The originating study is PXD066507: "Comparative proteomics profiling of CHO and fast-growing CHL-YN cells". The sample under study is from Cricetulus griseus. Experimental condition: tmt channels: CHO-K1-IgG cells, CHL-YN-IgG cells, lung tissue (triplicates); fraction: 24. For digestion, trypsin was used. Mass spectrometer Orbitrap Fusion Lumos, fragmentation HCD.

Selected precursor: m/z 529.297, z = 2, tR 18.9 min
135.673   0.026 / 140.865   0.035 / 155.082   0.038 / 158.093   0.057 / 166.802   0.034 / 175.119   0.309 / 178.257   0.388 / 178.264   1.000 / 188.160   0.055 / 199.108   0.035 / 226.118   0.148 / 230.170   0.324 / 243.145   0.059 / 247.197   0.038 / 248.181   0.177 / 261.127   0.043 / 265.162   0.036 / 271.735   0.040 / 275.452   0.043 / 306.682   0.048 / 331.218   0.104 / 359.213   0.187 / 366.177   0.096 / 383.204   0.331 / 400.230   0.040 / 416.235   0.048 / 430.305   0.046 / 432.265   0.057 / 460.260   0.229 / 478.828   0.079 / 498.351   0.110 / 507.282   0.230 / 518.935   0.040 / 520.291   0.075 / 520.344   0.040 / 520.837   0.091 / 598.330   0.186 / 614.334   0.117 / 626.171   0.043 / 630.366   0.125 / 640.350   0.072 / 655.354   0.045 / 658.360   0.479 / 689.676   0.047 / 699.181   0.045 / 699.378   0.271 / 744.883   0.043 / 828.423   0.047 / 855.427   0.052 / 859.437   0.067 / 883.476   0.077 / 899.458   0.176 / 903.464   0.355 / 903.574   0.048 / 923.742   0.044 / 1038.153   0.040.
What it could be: {"[+229.1629]-ETPTPQR": "70%", "something unlisted": "30%"}
Precursor neutral mass: 1056.579 Da
Fragment assignments: b4 (658.360); y3-NH3 (383.204); tag ion (230.170); y1 (175.119); y6 (699.378); b2 (460.260); b1 (359.213); y5 (598.330); a4 (630.366); a1 (331.218); b6 (883.476); precursor-H2O 2+ (520.291); b4-H2O (640.350); y1-NH3 (158.093); a2 (432.265); y3 (400.230)